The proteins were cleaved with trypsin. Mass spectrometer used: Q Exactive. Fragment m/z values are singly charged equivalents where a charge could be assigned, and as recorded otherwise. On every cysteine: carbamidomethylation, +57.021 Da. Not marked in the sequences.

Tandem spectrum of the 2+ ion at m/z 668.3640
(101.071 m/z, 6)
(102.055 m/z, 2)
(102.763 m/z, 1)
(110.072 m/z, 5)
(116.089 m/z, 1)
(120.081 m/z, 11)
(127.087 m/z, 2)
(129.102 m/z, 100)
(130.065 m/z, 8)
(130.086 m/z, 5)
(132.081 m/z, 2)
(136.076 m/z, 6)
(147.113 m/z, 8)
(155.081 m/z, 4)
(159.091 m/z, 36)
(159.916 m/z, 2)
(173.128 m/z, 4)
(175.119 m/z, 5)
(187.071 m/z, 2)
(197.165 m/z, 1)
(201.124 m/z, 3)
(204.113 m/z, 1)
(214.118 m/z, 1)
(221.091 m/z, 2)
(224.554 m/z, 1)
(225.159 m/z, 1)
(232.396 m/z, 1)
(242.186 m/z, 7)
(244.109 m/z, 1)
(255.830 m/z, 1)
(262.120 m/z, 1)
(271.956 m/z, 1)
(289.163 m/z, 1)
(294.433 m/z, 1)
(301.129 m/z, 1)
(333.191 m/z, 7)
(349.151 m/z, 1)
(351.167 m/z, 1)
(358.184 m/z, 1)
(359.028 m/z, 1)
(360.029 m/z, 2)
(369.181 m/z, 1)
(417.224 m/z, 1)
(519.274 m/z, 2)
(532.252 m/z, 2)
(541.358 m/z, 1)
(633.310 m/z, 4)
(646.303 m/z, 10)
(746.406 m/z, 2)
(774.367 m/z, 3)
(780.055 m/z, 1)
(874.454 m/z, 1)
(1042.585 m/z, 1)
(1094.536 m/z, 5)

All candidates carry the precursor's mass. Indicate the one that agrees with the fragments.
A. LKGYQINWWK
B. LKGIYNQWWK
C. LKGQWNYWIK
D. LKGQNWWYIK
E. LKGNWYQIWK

LKGYQINWWK, candidate A. The b and y ions that match come to 7 for A, 5 for B, 4 for C, 4 for D and 5 for E.

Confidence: near certain, 99%
Identified fragments: 129.102 -> y1-H2O | 159.091 -> W immonium | 147.113 -> y1 | 242.186 -> b2 | 333.191 -> y2 | 136.076 -> Y immonium | 101.071 -> Q immonium | 130.086 -> y1-NH3 | 1094.536 -> y8 | 633.310 -> y4 | 519.274 -> y3 | 225.159 -> b2-NH3 | 874.454 -> y6 | 349.151 -> int. GYQ